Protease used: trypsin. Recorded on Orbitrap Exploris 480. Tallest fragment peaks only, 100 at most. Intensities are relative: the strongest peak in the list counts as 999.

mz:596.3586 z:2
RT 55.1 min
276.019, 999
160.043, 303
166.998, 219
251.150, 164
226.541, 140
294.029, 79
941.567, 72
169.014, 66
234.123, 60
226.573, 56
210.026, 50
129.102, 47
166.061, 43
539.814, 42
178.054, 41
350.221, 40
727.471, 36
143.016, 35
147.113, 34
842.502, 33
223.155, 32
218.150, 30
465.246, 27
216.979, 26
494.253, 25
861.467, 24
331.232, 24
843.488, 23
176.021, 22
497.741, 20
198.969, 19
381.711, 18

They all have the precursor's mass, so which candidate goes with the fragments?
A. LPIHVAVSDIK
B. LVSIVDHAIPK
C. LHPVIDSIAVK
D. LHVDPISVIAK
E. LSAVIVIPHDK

D
Matching b and y ions: 2 for A, 2 for B, 5 for C, 11 for D and 2 for E.

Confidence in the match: 0.99
Explained peaks:
147.11: y1
218.15: y2
331.23: y3
727.47: y7
842.50: y8
941.57: y9
539.81: y10++
251.15: b2
350.22: b3
465.25: b4
381.71: b7++
129.10: y1-H2O
223.16: a2